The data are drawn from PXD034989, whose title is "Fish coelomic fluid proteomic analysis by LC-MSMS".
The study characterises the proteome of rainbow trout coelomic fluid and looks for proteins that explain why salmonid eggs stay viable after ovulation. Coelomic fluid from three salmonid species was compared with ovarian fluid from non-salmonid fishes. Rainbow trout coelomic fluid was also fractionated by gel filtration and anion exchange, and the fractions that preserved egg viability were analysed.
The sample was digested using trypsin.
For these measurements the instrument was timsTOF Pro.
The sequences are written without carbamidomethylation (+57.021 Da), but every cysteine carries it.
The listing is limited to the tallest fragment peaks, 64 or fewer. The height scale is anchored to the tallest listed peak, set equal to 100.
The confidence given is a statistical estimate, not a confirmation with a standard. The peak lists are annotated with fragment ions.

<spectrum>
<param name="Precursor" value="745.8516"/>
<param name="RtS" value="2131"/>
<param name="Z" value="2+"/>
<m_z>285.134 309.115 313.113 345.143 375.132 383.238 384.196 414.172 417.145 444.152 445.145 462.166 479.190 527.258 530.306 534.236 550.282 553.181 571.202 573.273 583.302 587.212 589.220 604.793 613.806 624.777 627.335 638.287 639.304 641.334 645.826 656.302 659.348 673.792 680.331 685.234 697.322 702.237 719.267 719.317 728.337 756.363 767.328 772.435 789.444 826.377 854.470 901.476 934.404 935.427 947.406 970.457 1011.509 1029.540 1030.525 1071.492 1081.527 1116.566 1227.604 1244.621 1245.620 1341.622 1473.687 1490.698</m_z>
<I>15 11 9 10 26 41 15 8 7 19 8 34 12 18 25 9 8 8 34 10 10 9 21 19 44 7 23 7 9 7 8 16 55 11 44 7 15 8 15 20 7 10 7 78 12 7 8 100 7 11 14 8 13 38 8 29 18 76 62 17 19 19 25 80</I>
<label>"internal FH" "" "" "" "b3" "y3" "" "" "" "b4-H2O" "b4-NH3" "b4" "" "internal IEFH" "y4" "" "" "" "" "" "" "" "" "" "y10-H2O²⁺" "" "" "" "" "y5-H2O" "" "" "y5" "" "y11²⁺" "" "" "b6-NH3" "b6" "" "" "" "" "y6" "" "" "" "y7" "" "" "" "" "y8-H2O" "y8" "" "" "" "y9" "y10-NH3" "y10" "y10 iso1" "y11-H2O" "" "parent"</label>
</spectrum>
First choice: MDQSQEIEFHVK
Confidence: 99%
Mods: none
Elemental formula: C64H99N17O22S
Theoretical neutral mass: 1489.6871 Da
Mass error: +1.0 ppm
Intensity explained: 64%
Backbone bonds with an ion: 9 of 11
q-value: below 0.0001